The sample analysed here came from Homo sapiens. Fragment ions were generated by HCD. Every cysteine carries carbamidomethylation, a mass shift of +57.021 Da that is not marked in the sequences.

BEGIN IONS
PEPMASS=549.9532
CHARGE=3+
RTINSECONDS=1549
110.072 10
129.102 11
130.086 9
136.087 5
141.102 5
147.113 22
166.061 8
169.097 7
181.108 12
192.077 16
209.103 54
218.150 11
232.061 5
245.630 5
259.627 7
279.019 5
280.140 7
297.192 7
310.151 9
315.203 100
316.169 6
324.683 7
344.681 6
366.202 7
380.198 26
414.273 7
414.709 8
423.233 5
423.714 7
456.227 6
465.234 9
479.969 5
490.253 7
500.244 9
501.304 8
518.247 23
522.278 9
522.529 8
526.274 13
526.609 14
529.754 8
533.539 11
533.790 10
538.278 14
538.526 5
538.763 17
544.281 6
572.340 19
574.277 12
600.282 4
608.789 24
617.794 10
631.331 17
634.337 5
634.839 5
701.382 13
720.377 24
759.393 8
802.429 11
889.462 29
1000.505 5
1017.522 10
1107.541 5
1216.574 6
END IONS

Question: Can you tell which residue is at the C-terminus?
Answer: K = lysine.

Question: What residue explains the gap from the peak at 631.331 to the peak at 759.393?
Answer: The spacing of 128.062 matches glutamine (Q), whose residue mass is 128.059.

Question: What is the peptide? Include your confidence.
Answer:
1) AHATHLQSTEASVPAK (almost certain)

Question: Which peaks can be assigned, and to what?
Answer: 315.203 y3, 209.103 b2, 889.462 y9, 380.198 b7++, 608.789 b12-H2O++, 720.377 y14++, 518.247 b5, 147.113 y1, 572.340 y6, 631.331 b6, 538.763 b10++, 526.609 y15+++ M+1, 526.274 y15+++, 701.382 y7, 181.108 a2, 574.277 b11++, 218.150 y2, 802.429 y8, 129.102 y1-H2O, 617.794 b12++, 1017.522 y10, 110.072 imm. H, 130.086 y1-NH3, 465.234 b9-H2O++, 310.151 internal HAT, 759.393 b7, 529.754 b10-H2O++, 414.709 b8-H2O++, 501.304 y5, 259.627 b5++, 169.097 internal PA, 423.714 b8++, 280.140 b3, 297.192 y3-H2O, 414.273 y4, 490.253 a5, 544.281 p-NH3+++, 316.169 b6++, 1216.574 b12-H2O, 423.233 internal ATHL, 141.102 internal PA-CO, 634.839 y12++ M+1, 634.337 y12++